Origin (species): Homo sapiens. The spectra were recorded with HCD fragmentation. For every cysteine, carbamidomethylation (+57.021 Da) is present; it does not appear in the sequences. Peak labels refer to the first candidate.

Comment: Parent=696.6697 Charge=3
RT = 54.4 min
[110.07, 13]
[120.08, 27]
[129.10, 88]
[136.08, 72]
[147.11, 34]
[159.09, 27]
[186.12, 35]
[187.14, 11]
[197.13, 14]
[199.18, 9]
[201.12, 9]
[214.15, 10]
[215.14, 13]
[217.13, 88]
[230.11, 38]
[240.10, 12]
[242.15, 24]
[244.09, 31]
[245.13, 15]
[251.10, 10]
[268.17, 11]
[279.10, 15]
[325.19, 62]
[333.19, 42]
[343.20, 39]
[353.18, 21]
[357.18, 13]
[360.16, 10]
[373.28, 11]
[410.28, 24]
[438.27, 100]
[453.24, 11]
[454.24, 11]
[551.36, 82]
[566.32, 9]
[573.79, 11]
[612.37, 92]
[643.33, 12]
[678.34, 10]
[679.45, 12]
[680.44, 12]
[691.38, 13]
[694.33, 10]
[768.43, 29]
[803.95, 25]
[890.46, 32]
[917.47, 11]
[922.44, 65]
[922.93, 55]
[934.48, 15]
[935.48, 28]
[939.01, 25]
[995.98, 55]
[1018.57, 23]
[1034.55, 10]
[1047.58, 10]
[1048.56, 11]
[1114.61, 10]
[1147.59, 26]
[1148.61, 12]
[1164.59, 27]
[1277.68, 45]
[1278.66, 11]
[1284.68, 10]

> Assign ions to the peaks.
147.11 y1
333.19 y2
890.46 y7
1018.57 y8
1147.59 y9
1284.68 y10
922.44 y15++
995.98 y16++
245.13 b2
360.16 b3
129.10 y1-H2O
217.13 a2
110.07 imm. H
120.08 imm. F
159.09 imm. W

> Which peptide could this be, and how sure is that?
* PFDDSLEHEKLTVDEWK [0.99]

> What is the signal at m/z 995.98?
The ion y16++ gives the peak at m/z 995.98; it corresponds to the last 16 residues (FDDSLEHEKLTVDEWK), charge 2+.